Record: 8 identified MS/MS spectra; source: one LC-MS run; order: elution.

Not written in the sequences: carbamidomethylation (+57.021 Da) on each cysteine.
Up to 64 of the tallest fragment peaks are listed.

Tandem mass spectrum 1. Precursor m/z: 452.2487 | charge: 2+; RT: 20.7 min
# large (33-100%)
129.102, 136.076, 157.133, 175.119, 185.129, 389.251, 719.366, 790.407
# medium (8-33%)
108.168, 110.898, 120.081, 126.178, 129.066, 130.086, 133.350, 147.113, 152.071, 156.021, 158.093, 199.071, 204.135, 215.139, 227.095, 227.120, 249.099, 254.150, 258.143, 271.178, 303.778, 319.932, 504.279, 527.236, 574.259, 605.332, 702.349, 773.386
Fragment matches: [(157.133, "a2"), (158.093, "y1-NH3"), (175.119, "y1"), (185.129, "b2"), (215.139, "TI internal"), (271.178, "a3"), (389.251, "y3"), (504.279, "y4"), (605.332, "y5"), (702.349, "y6-NH3"), (719.366, "y6"), (773.386, "y7-NH3"), (790.407, "y7")]
Peptide: LANTDTIR, probability 0.99
Mods: none
Calculated monoisotopic mass: 902.4821 Da
Precursor mass error: +0.8 ppm

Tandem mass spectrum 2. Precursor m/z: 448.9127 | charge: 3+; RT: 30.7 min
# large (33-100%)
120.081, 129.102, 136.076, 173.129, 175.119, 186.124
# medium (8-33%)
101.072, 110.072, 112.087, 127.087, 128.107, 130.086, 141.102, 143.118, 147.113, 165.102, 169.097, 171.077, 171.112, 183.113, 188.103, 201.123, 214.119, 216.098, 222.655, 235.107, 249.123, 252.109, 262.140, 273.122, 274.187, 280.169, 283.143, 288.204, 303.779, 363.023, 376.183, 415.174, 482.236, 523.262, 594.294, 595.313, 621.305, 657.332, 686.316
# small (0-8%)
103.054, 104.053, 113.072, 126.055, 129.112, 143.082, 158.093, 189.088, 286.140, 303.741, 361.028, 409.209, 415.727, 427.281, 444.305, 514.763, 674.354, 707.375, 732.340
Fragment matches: [(112.087, "immonium R-NH3"), (129.112, "immonium R"), (158.093, "y1-NH3"), (173.129, "a2"), (175.119, "y1"), (183.113, "b2-H2O"), (201.123, "b2"), (222.655, "y3++"), (280.169, "y4++"), (415.727, "y7++"), (427.281, "y3-NH3"), (444.305, "y3"), (514.763, "y9-NH3++"), (657.332, "y5-NH3"), (674.354, "y5")]
Peptide: VTVNTGVDDIRR, probability 0.99
Mods: none
Calculated monoisotopic mass: 1343.7157 Da
Precursor mass error: +0.4 ppm

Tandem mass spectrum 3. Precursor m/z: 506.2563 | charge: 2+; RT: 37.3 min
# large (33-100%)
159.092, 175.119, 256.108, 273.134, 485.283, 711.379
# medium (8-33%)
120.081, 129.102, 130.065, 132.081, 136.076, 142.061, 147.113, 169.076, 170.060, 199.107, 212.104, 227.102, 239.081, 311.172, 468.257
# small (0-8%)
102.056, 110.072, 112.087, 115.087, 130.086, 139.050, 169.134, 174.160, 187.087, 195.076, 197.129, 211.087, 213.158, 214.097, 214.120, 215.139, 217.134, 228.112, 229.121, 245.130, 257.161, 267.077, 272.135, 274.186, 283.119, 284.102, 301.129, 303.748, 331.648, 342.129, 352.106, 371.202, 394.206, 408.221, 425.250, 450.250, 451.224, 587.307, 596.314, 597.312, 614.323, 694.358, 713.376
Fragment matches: [(102.056, "immonium E"), (112.087, "immonium R-NH3"), (159.092, "immonium W"), (175.119, "y1"), (199.107, "PE-CO internal"), (212.104, "PN internal"), (214.120, "NV internal"), (227.102, "PE internal"), (257.161, "y2-NH3"), (273.134, "a2"), (274.186, "y2"), (283.119, "b2-H2O"), (284.102, "b2-NH3"), (301.129, "b2"), (311.172, "PNV internal"), (371.202, "y3-NH3"), (468.257, "y4-NH3"), (485.283, "y4"), (596.314, "y5-H2O"), (614.323, "y5"), (694.358, "y6-NH3"), (711.379, "y6")]
Peptide: NWPEPNVR, probability 0.98
Mods: none
Calculated monoisotopic mass: 1010.4934 Da
Precursor mass error: +4.6 ppm

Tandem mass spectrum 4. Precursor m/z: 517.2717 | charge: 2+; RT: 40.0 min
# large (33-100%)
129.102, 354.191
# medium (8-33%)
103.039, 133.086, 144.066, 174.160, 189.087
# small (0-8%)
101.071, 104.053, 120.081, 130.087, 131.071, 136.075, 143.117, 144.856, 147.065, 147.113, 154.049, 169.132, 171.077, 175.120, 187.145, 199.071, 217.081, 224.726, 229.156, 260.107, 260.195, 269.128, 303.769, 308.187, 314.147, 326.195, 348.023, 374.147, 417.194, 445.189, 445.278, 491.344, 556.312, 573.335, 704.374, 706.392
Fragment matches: [(101.071, "immonium Q"), (104.053, "immonium M"), (129.102, "y1-H2O"), (130.087, "y1-NH3"), (147.113, "y1"), (189.087, "a2"), (199.071, "b2-H2O"), (217.081, "b2"), (260.195, "y2"), (445.278, "y4"), (556.312, "y5-NH3"), (573.335, "y5"), (704.374, "y6")]
Peptide: DTIMQNALK, probability 0.90
Mods: none
Calculated monoisotopic mass: 1032.5274 Da
Precursor mass error: +1.4 ppm

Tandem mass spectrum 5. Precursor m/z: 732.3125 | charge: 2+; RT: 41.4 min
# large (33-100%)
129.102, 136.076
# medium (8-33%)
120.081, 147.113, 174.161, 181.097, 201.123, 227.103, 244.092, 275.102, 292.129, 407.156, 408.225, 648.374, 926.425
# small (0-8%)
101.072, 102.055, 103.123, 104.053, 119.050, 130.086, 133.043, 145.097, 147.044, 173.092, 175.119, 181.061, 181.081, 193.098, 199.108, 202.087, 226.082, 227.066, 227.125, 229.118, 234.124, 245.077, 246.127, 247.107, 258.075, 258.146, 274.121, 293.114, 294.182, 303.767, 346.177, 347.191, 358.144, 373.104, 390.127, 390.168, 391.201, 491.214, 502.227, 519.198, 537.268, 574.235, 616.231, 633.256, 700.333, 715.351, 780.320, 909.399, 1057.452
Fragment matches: [(101.072, "immonium Q"), (102.055, "immonium E"), (104.053, "immonium M"), (120.081, "immonium F"), (129.102, "y1-H2O"), (130.086, "y1-NH3"), (136.076, "immonium Y"), (147.113, "y1"), (199.108, "PE-CO internal"), (227.103, "PE internal"), (244.092, "QD internal"), (274.121, "b2-H2O"), (275.102, "b2-NH3"), (292.129, "b2"), (293.114, "EY internal"), (294.182, "y2"), (358.144, "MPE internal"), (390.127, "b3-NH3"), (390.168, "PEY internal"), (391.201, "y3-NH3"), (407.156, "b3"), (408.225, "y3"), (537.268, "y4"), (633.256, "PEYEN internal"), (700.333, "y5"), (780.320, "PEYENF internal"), (909.399, "y7-NH3"), (926.425, "y7")]
Peptide: YQDMPEYENFK, probability 0.99
Mods: none
Calculated monoisotopic mass: 1462.6075 Da
Precursor mass error: +2.0 ppm

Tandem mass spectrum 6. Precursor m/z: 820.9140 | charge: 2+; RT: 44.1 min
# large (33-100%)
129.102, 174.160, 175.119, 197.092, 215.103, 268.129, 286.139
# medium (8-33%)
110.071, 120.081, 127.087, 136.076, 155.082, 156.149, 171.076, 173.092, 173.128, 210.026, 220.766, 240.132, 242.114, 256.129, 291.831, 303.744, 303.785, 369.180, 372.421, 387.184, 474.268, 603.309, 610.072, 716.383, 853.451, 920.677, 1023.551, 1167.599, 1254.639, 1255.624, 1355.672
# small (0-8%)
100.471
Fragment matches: [(110.071, "immonium H"), (155.082, "TA-H2O internal"), (173.092, "TA internal"), (175.119, "y1"), (197.092, "b2-H2O"), (215.103, "b2"), (268.129, "b3-H2O"), (286.139, "b3"), (369.180, "b4-H2O"), (387.184, "b4"), (474.268, "y4"), (603.309, "y5"), (716.383, "y6"), (853.451, "y7"), (1023.551, "y9"), (1167.599, "y11"), (1254.639, "y12"), (1355.672, "y13")]
Peptide: (ac)-ATATSGSGLHLEAIDR, probability 0.99
Mods: acetylation on the N-terminus
Calculated monoisotopic mass: 1639.8166 Da
Precursor mass error: -1.9 ppm

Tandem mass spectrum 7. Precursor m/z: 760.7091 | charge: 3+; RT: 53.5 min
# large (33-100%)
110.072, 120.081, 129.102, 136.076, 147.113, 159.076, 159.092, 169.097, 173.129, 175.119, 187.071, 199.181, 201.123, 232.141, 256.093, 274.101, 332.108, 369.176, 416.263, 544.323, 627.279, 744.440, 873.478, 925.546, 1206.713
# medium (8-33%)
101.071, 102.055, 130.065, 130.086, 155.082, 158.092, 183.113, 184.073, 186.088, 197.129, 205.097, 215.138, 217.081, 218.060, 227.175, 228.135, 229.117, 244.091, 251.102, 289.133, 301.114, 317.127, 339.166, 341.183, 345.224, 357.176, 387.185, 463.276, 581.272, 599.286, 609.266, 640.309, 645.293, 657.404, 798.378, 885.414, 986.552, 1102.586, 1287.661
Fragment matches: [(101.071, "immonium Q"), (102.055, "immonium E"), (136.076, "immonium Y"), (158.092, "y1-NH3"), (159.076, "a2"), (175.119, "y1"), (187.071, "b2"), (232.141, "y2"), (256.093, "b3-H2O"), (274.101, "b3"), (301.114, "GQD internal"), (332.108, "SED internal"), (345.224, "y3"), (357.176, "QDL internal"), (369.176, "b4-H2O"), (387.185, "b4"), (416.263, "y4"), (544.323, "y5"), (657.404, "y6"), (744.440, "y7"), (873.478, "y8"), (986.552, "y9")]
Peptide: DASLISEDYGQDLESIQALGR, probability 0.90
Mods: none
Calculated monoisotopic mass: 2279.0917 Da
Precursor mass error: +6.0 ppm

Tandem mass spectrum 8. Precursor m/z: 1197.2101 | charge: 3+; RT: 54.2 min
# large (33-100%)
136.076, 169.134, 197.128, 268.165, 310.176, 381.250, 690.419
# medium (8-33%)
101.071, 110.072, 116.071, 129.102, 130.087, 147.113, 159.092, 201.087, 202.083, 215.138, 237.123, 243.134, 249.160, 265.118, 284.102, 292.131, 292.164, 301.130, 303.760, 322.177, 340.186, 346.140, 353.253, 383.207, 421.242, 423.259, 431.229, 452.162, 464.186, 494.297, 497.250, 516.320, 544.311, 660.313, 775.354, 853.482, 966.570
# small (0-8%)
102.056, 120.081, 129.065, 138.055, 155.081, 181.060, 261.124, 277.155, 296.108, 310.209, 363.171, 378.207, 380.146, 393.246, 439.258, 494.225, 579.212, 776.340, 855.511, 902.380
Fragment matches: [(101.071, "immonium Q"), (102.056, "a1"), (129.102, "y1-H2O"), (130.087, "y1-NH3"), (136.076, "immonium Y"), (147.113, "y1"), (159.092, "immonium W"), (215.138, "a2"), (243.134, "b2"), (268.165, "PVA internal"), (292.164, "y2-H2O"), (310.176, "y2"), (322.177, "b3-H2O"), (340.186, "b3"), (380.146, "DTY internal"), (381.250, "PVAI internal"), (383.207, "PVW internal"), (421.242, "b4-H2O"), (423.259, "y3"), (431.229, "YPVA internal"), (439.258, "b4"), (452.162, "CYQ internal"), (494.297, "y4"), (497.250, "PVWN internal"), (544.311, "PVAIY internal"), (660.313, "PVWNY internal"), (690.419, "y6"), (853.482, "y7"), (966.570, "y8")]
Peptide: ELPVWNYDGSSCYQAEGSNSDTYLYPVAIYK, probability 0.90
Mods: only the fixed ones
Calculated monoisotopic mass: 3588.6031 Da
Precursor mass error: +1.5 ppm

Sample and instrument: The sample under study is from Drosophila melanogaster. The sample: extract: affinity pull-down. The sample was digested using trypsin. Instrument: Q Exactive, HCD.